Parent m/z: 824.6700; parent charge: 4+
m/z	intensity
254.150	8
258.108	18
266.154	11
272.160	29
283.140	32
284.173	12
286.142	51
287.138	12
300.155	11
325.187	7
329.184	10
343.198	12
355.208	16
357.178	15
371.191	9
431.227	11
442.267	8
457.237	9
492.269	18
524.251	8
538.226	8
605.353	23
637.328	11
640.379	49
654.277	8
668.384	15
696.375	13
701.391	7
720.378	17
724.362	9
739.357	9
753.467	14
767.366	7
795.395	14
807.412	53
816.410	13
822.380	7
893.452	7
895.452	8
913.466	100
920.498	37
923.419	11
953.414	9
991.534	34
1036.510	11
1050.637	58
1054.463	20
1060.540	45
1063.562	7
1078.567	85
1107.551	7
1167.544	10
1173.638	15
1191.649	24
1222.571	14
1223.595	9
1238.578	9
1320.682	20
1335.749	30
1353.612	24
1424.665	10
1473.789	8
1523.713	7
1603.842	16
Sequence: [Carbamyl]-KKVADALTNAVAHVDDMPNALSALSDLHAHK [probable]
Calculated mass: 3294.6779 Da; Error: -8.2 ppm; Intensity explained: 45%; Bonds covered: 11 of 30; Source protein: Hemoglobin subunit alpha (HBA1, P69905)
Assigned peaks: 254.15 is ALS-H2O internal, 258.11 is ADA internal, 272.16 is ALS internal, 283.14 is PNA internal, 284.17 is y2, 286.14 is VAD internal, 287.14 is TNA internal, 300.16 is DAL internal, 329.18 is LTN internal, 343.20 is ALSA internal, 355.21 is y3, 357.18 is VADA internal, 371.19 is ADAL internal, 492.27 is y4, 605.35 is y5, 720.38 is y6, 807.41 is y7, 920.50 is y8, 991.53 is y9, 1078.57 is y10, 1173.64 is y11-H2O, 1191.65 is y11, 1473.79 is y14

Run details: In terms of species, the sample is from Homo sapiens. The sample: material: colon mucosa biopsy (sigmoid); clinical group: ulcerative colitis (non-inflamed tissue); method: nanoLC C18, Q Exactive Plus, positive DDA, label-free. The data were collected using HCD fragmentation.